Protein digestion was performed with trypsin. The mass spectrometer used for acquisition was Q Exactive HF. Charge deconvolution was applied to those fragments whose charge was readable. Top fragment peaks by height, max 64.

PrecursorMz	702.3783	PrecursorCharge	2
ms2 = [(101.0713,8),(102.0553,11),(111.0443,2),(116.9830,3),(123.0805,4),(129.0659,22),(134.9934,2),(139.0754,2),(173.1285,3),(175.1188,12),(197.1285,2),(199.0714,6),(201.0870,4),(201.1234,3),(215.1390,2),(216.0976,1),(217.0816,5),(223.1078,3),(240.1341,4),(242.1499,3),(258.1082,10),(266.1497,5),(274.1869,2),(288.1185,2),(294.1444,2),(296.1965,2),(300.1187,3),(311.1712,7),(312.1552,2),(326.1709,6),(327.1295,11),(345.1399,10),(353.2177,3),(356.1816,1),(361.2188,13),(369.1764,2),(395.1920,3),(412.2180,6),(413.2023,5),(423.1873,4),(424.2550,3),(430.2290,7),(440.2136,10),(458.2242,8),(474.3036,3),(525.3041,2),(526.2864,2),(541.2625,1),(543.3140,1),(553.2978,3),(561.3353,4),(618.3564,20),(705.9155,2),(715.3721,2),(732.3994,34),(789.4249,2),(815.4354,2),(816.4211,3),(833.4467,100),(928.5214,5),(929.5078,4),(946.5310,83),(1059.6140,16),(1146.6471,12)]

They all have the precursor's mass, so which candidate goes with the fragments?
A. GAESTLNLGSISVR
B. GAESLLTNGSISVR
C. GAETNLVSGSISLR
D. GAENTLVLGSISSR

B
Totals of matched b and y ions: 11 for A, 15 for B, 4 for C and 4 for D.

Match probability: 99%
Assignments:
| m/z | ion |
|---|---|
| 101.0713 | a2 |
| 102.0553 | immonium E |
| 129.0659 | b2 |
| 173.1285 | int SL-CO |
| 175.1188 | y1 |
| 197.1285 | int LT-H2O |
| 199.0714 | int ES-H2O |
| 201.0870 | int AE |
| 201.1234 | int SL |
| 215.1390 | int LT |
| 216.0976 | int TN |
| 217.0816 | int ES |
| 258.1082 | b3 |
| 274.1869 | y2 |
| 288.1185 | int AES |
| 327.1295 | b4-H2O |
| 345.1399 | b4 |
| 361.2188 | y3 |
| 430.2290 | a5 |
| 440.2136 | b5-H2O |
| 458.2242 | b5 |
| 474.3036 | y4 |
| 553.2978 | b6-H2O |
| 561.3353 | y5 |
| 618.3564 | y6 |
| 715.3721 | y7-NH3 |
| 732.3994 | y7 |
| 815.4354 | y8-H2O |
| 816.4211 | y8-NH3 |
| 833.4467 | y8 |
| 928.5214 | y9-H2O |
| 929.5078 | y9-NH3 |
| 946.5310 | y9 |
| 1059.6140 | y10 |
| 1146.6471 | y11 |